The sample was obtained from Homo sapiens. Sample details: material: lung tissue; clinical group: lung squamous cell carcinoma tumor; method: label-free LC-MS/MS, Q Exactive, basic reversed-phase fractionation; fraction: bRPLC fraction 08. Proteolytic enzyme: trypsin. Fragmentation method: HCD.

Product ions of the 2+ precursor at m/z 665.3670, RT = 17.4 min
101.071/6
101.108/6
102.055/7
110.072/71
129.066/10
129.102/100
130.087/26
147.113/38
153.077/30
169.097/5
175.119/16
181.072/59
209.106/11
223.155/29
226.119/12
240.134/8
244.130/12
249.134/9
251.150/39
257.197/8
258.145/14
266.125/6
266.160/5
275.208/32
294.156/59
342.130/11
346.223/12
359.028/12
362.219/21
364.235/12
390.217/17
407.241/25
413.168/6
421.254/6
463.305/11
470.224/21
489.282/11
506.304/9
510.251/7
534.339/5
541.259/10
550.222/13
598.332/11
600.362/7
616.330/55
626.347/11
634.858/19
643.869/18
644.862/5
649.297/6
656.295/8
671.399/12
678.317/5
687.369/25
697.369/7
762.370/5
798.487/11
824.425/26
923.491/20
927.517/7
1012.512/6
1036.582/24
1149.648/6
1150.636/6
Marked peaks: 147.113 (y1 +K), 275.208 (y2 +K), 616.330 (y5 +PED), 687.369 (y6 +A), 824.425 (y7 +H), 923.491 (y8 +V), 1036.582 (y9 +L), 181.072 (b1 +(+43.01)-H), 294.156 (b2 +L), 407.241 (b3 +L), 506.304 (b4 +V), 129.102 (y1-18), 130.087 (y1-17), 257.197 (y2-18), 153.077 (a1), 266.160 (a2), 169.097 (int(AP)), 244.130 (int(DK)), 342.130 (int(PED)), 413.168 (int(APED)), 421.254 (int(LVHA)), 463.305 (int(LLVH)), 470.224 (int(PEDK)), 101.108 (imm K), 102.055 (imm E), 110.072 (imm H)
Proposed peptide: (+43.01)-HLLVHAPEDKK - confident
Mods: carbamylation on the N-terminus
Chemical formula: C59H96N18O17
Theoretical neutral mass: 1328.7201 Da
Error: -0.5 ppm
Matched intensity: 62%
Backbone bonds with an ion: 8 of 10
Source protein: ATP-citrate synthase (ACLY, P53396)
Location: 168-178
Protein's organism: Homo sapiens
Observed mass: 1328.719 Da
Order taken from the database: P7-D9